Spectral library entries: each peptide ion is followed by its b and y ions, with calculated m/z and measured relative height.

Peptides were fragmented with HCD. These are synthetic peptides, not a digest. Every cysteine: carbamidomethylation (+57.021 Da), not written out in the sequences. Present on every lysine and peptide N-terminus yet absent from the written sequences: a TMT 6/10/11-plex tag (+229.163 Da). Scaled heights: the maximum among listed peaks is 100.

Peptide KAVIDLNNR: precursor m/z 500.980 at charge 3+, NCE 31
175.12|10 y1
294.22|6 b1(2+)
329.74|13 b2(2+)
379.27|28 b3(2+)
403.20|2 y3
435.81|11 b4(2+)
493.33|100 b5(2+)
516.29|46 y4
549.87|15 b6(2+)
606.89|27 b7(2+)
631.32|8 y5
663.91|16 b8(2+)
744.40|15 y6
843.47|7 y7
914.51|10 y8
985.64|2 b5

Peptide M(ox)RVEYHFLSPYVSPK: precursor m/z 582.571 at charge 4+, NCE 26
237.17|55 y2(2+)
280.68|28 y3(2+)
376.28|23 y1
403.54|2 b7(3+)
411.75|11 y5(2+)
441.24|1 b8(3+)
460.28|10 y6(2+)
470.25|17 b9(3+)
473.33|100 y2
502.60|20 b10(3+)
503.79|1 y7(2+)
531.27|7 b6(2+)
556.95|32 b11(3+)
560.36|72 y3
589.97|13 b12(3+)
604.81|10 b7(2+)
618.99|18 b13(3+)
659.43|17 y4
661.35|16 b8(2+)
704.87|41 b9(2+)
753.39|2 b10(2+)
822.49|3 y5
834.92|49 b11(2+)
884.46|13 b12(2+)
927.97|6 b13(2+)

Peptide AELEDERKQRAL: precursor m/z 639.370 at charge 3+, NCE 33
301.21|1 b1
430.25|3 b2
500.83|6 y6(2+)
536.78|1 b7(2+)
543.33|1 b3
565.35|100 y7(2+)
622.87|8 y8(2+)
672.38|4 b4
743.93|3 y10(2+)
787.40|39 b5
916.45|1 b6

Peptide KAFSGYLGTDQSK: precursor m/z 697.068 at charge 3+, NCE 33
294.22|2 b1(2+)
329.74|9 b2(2+)
353.70|1 y4(2+)
376.28|21 y1
403.27|17 b3(2+)
432.73|2 y6(2+)
446.79|15 b4(2+)
463.31|34 y2
475.30|38 b5(2+)
489.28|2 y7(2+)
556.83|100 b6(2+)
587.43|3 b1
591.37|43 y3
613.37|62 b7(2+)
641.88|35 b8(2+)
692.41|15 b9(2+)
706.39|24 y4
749.92|50 b10(2+)
805.53|4 b3
807.44|15 y5
813.95|12 b11(2+)
857.46|3 b12(2+)
864.46|61 y6
892.57|2 b4
949.59|11 b5
977.55|15 y7
1112.65|15 b6
1140.61|2 y8
1197.63|8 y9
1225.73|7 b7
1284.66|5 y10
1498.83|2 b10

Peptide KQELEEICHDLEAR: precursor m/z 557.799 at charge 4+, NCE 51
175.12|36 y1
246.16|52 y2
294.22|8 b1(2+)
358.25|17 b2(2+)
370.69|3 y6(2+)
375.20|7 y3
422.77|100 b3(2+)
479.31|32 b4(2+)
488.28|31 y4
543.83|60 b5(2+)
587.43|5 b1
603.31|22 y5
608.35|28 b6(2+)
664.89|2 b7(2+)
715.49|2 b2
740.37|7 y6
844.53|5 b3
900.40|3 y7
957.61|2 b4
1086.66|3 b5
1215.70|2 b6

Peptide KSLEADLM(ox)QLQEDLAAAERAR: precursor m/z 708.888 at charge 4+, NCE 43
175.12|14 y1
201.63|9 y3(2+)
246.16|7 y2
294.22|4 b1(2+)
301.67|2 y5(2+)
337.19|4 y6(2+)
337.73|8 b2(2+)
372.71|6 y7(2+)
394.28|8 b3(2+)
402.26|5 y3
429.25|37 y8(2+)
458.80|20 b4(2+)
486.76|6 y9(2+)
494.32|8 b5(2+)
531.30|1 y4
551.83|100 b6(2+)
587.43|2 b1
602.34|3 y5
608.37|31 b7(2+)
615.32|3 y11(2+)
671.86|4 y12(2+)
673.37|5 y6
681.89|7 b8(2+)
735.89|2 y13(2+)
744.41|5 y7
745.92|3 b9(2+)
857.50|4 y8
916.59|2 b4
972.52|2 y9
1101.56|1 y10
1102.65|5 b6
1215.73|1 b7
1229.62|2 y11

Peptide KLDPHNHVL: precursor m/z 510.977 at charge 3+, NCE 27
231.17|5 y2
368.23|5 y3
408.27|100 b3(2+)
482.27|2 y4
525.33|9 b5(2+)
582.35|21 b6(2+)
650.88|14 b7(2+)
716.38|19 y6
815.54|3 b3

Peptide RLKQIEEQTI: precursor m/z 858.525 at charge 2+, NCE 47
132.10|38 y1
233.15|28 y2
386.27|100 b1
499.36|56 b2
549.38|19 b5(2+)
613.90|82 b6(2+)
678.42|63 b7(2+)
742.45|17 b8(2+)
856.61|14 b3
984.67|11 b4
1226.80|14 b6

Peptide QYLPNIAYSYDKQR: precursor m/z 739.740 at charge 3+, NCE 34
175.12|29 y1
303.18|3 y2
330.72|80 y3(2+)
358.23|46 b1
388.23|7 y4(2+)
469.77|3 y5(2+)
513.28|6 y6(2+)
521.29|52 b2
594.81|10 y7(2+)
630.33|11 y8(2+)
634.38|100 b3
660.44|17 y3
686.87|9 y9(2+)
743.90|3 y10(2+)
775.46|5 y4
792.42|64 y11(2+)
845.47|51 b5
848.96|14 y12(2+)
930.50|15 y13(2+)
938.53|9 y5
958.02|4 b12(2+)
958.56|10 b6
1022.05|10 b13(2+)
1025.56|16 y6
1029.59|13 b7
1188.62|15 y7
1259.66|12 y8
1557.78|3 b11
1583.84|10 y11

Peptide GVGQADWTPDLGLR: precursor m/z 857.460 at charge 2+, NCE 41
175.12|41 y1
287.19|33 b1
288.20|4 y2
345.22|7 y3
386.26|18 b2
443.28|13 b3
458.31|100 y4
571.34|22 b4
573.34|2 y5
642.38|10 b5
670.39|13 y6
757.40|60 b6
771.44|3 y7
943.48|8 b7
957.52|32 y8
1044.53|7 b8
1072.54|3 y9
1143.58|3 y10
1256.61|4 b10
1328.66|4 y12
1427.73|1 y13